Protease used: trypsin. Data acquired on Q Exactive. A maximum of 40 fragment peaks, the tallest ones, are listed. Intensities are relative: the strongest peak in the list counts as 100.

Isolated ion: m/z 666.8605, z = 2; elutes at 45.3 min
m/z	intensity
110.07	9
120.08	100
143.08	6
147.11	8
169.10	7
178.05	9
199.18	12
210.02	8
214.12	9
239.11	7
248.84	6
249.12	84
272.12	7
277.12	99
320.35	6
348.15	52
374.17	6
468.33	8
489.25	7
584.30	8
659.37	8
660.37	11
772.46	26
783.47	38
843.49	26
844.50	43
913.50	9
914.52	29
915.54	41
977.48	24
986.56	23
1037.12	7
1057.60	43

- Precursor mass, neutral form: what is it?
  Multiplying (m/z − 1.00728) by 2 gives a neutral mass of 1331.706 Da.

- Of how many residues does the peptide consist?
  Residues: 13.

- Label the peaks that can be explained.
  147.11 y1 +K | 659.37 y6 | 772.46 y7 +L | 843.49 y8 +A | 914.52 y9 +A | 277.12 b2 +FE | 348.15 b3 +A | 249.12 a2 | 143.08 internal AA | 214.12 internal AAA | 272.12 internal EAA | 120.08 Imm-F

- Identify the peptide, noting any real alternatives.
  FEAAAALEQAALK, probability 99%

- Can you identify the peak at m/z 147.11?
  The peak at m/z 147.11 belongs to y1, i.e. the last residue (K), charge 1+.